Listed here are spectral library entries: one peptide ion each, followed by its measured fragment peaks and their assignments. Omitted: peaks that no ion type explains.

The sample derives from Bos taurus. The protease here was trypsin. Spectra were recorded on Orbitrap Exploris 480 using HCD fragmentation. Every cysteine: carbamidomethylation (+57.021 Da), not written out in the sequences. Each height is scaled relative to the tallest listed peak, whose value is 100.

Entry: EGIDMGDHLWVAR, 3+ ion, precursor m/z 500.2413
110.071 86 Imm-H
159.091 34 Imm-W
175.119 64 y1
187.071 44 b2
391.227 38 y6^2
477.251 33 y8^2
531.303 100 y4
542.771 37 y9^2
600.286 42 y10^2
644.389 63 y5
Reliability: 99%

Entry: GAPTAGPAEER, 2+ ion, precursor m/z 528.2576
175.119 100 y1
226.118 46 b3
464.230 41 y9^2
601.293 42 y5
658.315 84 y6
729.352 100 y7
830.399 79 y8
Reliability: 99%

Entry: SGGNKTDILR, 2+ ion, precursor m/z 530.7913
117.066 11 a2
145.061 24 b2
158.092 8 y1-NH3
175.119 51 y1
202.082 15 b3
271.176 7 y2-NH3
288.203 13 y2
316.125 10 b4
373.232 8 y6^2
401.287 36 y3
430.253 6 y7^2
450.250 9 y8-NH3^2
458.764 14 y8^2
478.761 13 y9-NH3^2
487.274 28 y9^2
516.314 35 y4
521.786 10 parent-H2O^2
522.278 44 parent-NH3^2
599.351 7 y5-H2O
617.361 100 y5
660.294 13 b7
745.457 36 y6
773.377 6 b8
859.500 10 y7
916.520 11 y8
Reliability: 99%

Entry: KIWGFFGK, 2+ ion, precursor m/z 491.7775
120.081 80 Imm-F
129.102 100 y1-H2O
130.086 9 y1-NH3
147.113 15 y1
159.092 8 Imm-W
186.123 6 y2-H2O
204.134 14 y2
351.202 21 y3
391.176 12 int WGF
498.270 7 y4
555.291 14 y5
741.372 38 y6
854.456 13 y7
Reliability: 99%

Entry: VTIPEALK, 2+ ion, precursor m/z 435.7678
129.102 28 y1-H2O
130.086 11 y1-NH3
147.113 20 y1
173.128 37 a2
183.113 21 b2-H2O
201.123 33 b2
298.140 41 int PEA
331.234 16 y3
411.224 22 int IPEA
557.329 100 y5
670.414 28 y6
771.462 21 y7
Reliability: 99%

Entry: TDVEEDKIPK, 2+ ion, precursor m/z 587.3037
129.102 85 y1-H2O
130.086 18 y1-NH3
147.113 41 y1
187.108 18 int DV-CO
189.087 33 a2
201.123 17 int VE-CO
215.103 9 int DV
217.082 83 b2
226.155 21 y2-H2O
229.118 16 int VE
244.130 19 int DK
244.166 100 y2
316.150 16 b3
357.249 9 y3
373.171 11 int EDK
479.266 17 y8^2
486.256 17 int EDKI
502.215 14 int EEDK
600.372 9 y5
729.415 24 y6
858.457 39 y7
912.431 9 b8-H2O
930.435 20 b8
957.527 17 y8
Reliability: 99%